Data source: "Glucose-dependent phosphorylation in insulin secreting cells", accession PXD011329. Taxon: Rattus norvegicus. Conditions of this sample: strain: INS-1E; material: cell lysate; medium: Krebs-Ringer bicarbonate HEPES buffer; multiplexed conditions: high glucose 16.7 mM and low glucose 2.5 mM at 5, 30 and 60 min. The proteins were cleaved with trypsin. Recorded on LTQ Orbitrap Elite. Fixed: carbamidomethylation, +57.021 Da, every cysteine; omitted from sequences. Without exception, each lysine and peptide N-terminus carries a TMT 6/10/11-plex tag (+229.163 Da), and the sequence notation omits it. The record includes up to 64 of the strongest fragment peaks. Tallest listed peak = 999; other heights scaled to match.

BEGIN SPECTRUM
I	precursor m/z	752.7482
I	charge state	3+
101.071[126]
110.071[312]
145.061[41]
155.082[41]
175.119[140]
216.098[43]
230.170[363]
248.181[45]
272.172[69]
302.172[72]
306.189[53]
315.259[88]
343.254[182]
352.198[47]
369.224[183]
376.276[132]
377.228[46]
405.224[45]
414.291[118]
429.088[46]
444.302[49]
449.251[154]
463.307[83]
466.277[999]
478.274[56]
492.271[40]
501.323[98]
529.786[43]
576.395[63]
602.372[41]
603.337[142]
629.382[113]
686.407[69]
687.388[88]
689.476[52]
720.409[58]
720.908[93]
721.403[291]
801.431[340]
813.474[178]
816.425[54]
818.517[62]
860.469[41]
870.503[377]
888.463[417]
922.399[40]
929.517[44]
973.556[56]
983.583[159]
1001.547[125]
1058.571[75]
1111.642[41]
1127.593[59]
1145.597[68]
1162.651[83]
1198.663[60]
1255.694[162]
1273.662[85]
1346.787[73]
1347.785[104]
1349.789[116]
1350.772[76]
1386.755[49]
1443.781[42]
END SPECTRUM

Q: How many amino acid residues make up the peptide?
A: It has 20 residues.

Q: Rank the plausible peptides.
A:
#1 LASQGDSIGSQLGPIHPPPR (prob. 0.99)

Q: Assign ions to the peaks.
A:
101.071 immonium Q
110.071 immonium H
145.061 GS internal
155.082 GP internal
175.119 y1
216.098 SQ internal
230.170 tag ion
272.172 y2
302.172 y5²⁺
315.259 a1
343.254 b1
352.198 y3-NH3
369.224 y3
405.224 GPIH internal
414.291 b2
449.251 y4-NH3
466.277 y4
501.323 b3
603.337 y5
629.382 b4
686.407 b5
801.431 b6
813.474 y7
860.469 a7
870.503 y8
888.463 b7
973.556 a8
983.583 y9
1001.547 b8
1058.571 b9
1111.642 y10
1127.593 b10-H2O
1145.597 b10
1198.663 y11
1255.694 y12
1273.662 b11
1350.772 y13-H2O
1386.755 b12